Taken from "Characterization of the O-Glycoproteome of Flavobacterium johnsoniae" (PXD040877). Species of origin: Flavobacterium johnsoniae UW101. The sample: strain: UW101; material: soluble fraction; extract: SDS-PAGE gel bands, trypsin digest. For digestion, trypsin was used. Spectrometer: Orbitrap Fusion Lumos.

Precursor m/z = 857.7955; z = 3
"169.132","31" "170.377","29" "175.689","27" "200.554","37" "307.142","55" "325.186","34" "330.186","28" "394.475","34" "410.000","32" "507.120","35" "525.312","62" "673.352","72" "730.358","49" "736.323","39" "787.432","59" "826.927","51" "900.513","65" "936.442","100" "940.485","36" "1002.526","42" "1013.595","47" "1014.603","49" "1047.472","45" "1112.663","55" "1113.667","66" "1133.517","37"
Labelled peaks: 307.14 is y2+ | 325.19 is int. PGIG | 673.35 is int. PDSFLL | 730.36 is y15++ | 787.43 is b7+ | 900.51 is b8+ | 936.44 is y9+ | 1013.60 is b9+ | 1014.60 is b9+ isotope | 1047.47 is y10-NH3+ | 1112.66 is b10+ | 1113.67 is b10+ isotope
Best hit: KIVPDSFLLVPGIGAQGGSLSEVC(+57.02)K [90%]
Formula: C115H191N29O35S; Theoretical neutral mass: 2570.3778 Da; Explained intensity: 57%; Bonds covered: 6 of 24; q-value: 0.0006; Source protein: Orotidine 5'-phosphate decarboxylase (pyrF, A5FHG4); Residues: 200-224; Species: Flavobacterium johnsoniae; Measured neutral mass: 2570.365 Da; Stretches of unproven order: K1-F7, P11-Q16, G17-V23, C24-K25